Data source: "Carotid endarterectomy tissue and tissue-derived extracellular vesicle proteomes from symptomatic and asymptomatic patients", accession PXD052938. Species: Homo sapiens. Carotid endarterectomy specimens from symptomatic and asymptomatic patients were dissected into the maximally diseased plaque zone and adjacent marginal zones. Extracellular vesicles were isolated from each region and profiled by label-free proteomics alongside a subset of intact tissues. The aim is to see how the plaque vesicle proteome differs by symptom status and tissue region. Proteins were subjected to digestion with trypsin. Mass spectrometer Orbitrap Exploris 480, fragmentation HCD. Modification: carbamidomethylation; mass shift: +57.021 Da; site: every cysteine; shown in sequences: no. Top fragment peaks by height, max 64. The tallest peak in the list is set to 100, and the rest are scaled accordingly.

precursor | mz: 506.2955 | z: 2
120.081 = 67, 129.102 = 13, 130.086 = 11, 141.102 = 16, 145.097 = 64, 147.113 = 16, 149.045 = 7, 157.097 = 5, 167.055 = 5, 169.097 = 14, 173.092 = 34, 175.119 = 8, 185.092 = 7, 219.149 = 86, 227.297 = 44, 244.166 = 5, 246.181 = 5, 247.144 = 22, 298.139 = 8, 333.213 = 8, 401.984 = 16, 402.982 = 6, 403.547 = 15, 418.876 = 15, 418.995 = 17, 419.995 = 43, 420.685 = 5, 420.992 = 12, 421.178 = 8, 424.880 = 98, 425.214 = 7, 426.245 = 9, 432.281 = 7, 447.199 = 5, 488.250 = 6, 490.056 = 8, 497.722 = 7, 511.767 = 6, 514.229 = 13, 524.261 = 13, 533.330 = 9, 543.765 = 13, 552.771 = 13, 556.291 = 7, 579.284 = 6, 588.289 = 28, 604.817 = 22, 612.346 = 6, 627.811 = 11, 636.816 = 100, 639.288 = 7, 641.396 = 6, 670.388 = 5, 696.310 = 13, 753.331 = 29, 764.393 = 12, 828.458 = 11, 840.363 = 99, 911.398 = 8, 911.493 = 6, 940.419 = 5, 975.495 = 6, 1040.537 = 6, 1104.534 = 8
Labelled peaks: 147.113 (y1 +K) | 244.166 (y2 +P) | 641.396 (y6) | 185.092 (b2 +SP) | 129.102 (y1-H2O) | 130.086 (y1-NH3) | 157.097 (a2)
Best candidate: SPSVAVVQPK - high
Formula: C45H78N12O14
Calculated mass: 1010.5760 Da
Precursor error: +0.4 ppm
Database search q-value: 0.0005
From protein: Electrogenic aspartate/glutamate antiporter SLC25A12, mitochondrial (SLC25A12, O75746)
Location: 662-671
Protein's organism: Homo sapiens
Order not fixed by the main ion series: S1-P2, S3-V4, A5-Q8
Probable co-eluting peptide: FVPAEM[+15.9949]GTHTVSVK/3 at m/z 506.93, with 246.181 (y2) | 247.144 (b2) | 333.213 (y3) | 432.281 (y4) | 533.330 (y5) | 670.388 (y6) | 828.458 (y8) | 975.495 (y9) | 1104.534 (y10)